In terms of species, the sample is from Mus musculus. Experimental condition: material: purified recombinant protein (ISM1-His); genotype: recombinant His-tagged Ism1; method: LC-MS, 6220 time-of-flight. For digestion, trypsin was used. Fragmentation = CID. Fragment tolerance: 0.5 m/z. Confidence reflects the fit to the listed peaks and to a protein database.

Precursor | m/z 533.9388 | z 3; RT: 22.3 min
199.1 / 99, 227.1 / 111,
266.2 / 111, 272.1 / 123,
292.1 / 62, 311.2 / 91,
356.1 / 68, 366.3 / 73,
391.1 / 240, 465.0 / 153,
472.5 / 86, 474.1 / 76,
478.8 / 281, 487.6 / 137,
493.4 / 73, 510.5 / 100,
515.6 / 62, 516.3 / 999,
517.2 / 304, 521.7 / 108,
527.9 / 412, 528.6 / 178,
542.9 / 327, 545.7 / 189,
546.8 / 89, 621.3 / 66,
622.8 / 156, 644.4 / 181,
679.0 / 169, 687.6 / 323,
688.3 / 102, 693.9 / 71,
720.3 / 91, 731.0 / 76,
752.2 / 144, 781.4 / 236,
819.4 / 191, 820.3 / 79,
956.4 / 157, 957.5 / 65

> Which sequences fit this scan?
* PEEHQVVHQPFPR (prob. 0.99)

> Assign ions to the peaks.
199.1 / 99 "a2+", 227.1 / 111 "b2+",
266.2 / 111 "?", 272.1 / 123 "y2+",
292.1 / 62 "?", 311.2 / 91 "b5++",
356.1 / 68 "b3+", 366.3 / 73 "?",
391.1 / 240 "y6++", 465.0 / 153 "?",
472.5 / 86 "?", 474.1 / 76 "?",
478.8 / 281 "b8++", 487.6 / 137 "?",
493.4 / 73 "?", 510.5 / 100 "?",
515.6 / 62 "?", 516.3 / 999 "y4+",
517.2 / 304 "y4+ iso1", 521.7 / 108 "?",
527.9 / 412 "p-H2O+++", 528.6 / 178 "?",
542.9 / 327 "b9++", 545.7 / 189 "?",
546.8 / 89 "?", 621.3 / 66 "b5+",
622.8 / 156 "y10++", 644.4 / 181 "y5+",
679.0 / 169 "?", 687.6 / 323 "y11++",
688.3 / 102 "?", 693.9 / 71 "?",
720.3 / 91 "b6+", 731.0 / 76 "?",
752.2 / 144 "y12++", 781.4 / 236 "y6+",
819.4 / 191 "b7+", 820.3 / 79 "b7+ iso1",
956.4 / 157 "b8+", 957.5 / 65 "b8+ iso1"

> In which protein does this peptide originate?
Isthmin-1 (Ism1, A2ATD1), residues 61 to 73.